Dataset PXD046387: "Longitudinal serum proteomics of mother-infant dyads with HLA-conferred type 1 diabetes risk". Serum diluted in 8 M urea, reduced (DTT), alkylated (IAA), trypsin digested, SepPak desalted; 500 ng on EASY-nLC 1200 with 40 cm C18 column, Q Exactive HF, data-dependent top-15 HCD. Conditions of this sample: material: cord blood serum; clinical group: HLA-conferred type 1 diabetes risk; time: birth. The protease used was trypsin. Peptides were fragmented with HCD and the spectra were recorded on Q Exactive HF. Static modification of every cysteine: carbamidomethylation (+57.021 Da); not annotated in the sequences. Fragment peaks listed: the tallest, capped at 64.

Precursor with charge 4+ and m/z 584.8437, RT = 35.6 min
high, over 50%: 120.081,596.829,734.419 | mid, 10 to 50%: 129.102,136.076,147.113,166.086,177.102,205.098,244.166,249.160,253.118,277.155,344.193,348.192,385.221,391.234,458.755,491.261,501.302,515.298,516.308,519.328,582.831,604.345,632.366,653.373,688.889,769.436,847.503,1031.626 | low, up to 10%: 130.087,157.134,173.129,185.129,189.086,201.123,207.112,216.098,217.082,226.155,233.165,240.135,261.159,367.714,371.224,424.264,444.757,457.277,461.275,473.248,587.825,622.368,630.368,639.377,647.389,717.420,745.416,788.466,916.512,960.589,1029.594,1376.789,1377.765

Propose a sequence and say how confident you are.
FGTKVVHFIYIAILSQKFPK 0.99

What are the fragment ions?
120.081 imm. F; 129.102 y1-H2O; 130.087 y1-NH3; 136.076 imm. Y; 147.113 y1; 157.134 int. IA-CO; 173.129 int. LS-CO; 177.102 a2; 185.129 int. IA; 201.123 int. LS; 205.098 b2; 216.098 int. SQ; 226.155 y2-H2O; 233.165 int. FI-CO; 244.166 y2; 249.160 int. IY-CO; 261.159 int. FI; 277.155 int. IY; 344.193 int. SQK; 348.192 int. YIA; 367.714 y6++; 385.221 b7++; 391.234 y3; 457.277 int. LSQK; 458.755 b8++; 461.275 int. IYIA; 491.261 int. SQKF; 515.298 b9++; 519.328 y4; 587.825 b10-H2O++; 596.829 b10++; 630.368 y5-NH3; 647.389 y5; 653.373 b11++; 688.889 b12++; 734.419 y6; 769.436 b7; 847.503 y7; 916.512 b8; 960.589 y8; 1029.594 b9; 1031.626 y9